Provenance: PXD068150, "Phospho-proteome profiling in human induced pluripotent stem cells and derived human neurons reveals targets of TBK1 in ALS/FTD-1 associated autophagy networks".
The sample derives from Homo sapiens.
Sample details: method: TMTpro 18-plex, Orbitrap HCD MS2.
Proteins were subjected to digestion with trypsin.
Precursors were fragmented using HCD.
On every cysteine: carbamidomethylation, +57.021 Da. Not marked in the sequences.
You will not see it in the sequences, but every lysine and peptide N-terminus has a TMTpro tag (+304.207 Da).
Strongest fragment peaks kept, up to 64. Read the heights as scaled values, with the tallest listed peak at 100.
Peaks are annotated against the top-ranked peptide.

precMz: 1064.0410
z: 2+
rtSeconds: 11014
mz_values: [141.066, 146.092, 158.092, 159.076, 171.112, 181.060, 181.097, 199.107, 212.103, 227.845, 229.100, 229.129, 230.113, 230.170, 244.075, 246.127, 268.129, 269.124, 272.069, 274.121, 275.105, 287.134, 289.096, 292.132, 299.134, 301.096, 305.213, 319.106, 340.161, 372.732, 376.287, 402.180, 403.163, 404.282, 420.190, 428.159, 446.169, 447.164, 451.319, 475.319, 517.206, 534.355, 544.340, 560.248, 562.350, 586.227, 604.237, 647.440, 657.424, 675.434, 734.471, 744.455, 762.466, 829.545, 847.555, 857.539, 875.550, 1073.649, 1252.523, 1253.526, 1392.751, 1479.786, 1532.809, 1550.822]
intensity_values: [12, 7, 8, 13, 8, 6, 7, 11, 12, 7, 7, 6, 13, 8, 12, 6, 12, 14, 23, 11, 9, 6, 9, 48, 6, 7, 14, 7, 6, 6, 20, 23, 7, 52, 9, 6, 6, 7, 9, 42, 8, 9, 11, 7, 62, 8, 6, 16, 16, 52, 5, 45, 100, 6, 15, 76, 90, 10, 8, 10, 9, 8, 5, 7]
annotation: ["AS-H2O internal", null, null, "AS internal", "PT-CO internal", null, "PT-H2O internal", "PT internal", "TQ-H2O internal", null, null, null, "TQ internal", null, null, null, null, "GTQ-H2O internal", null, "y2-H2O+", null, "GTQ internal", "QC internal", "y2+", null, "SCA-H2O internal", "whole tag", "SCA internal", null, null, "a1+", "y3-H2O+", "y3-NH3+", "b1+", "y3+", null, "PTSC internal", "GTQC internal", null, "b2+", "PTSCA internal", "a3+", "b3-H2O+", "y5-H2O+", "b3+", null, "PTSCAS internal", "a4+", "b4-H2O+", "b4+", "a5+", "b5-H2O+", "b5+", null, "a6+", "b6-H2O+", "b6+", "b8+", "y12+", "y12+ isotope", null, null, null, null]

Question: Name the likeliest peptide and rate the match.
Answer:
1. VASISLPTSCASAGTQCL (prob. 0.99)

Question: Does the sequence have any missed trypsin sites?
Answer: Missed sites: 0.

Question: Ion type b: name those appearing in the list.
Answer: b1, b2, b3, b4, b5, b6 and b8.

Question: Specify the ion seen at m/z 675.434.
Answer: What appears at m/z 675.434 is b4+, namely the first 4 residues (VASI), charge 1+.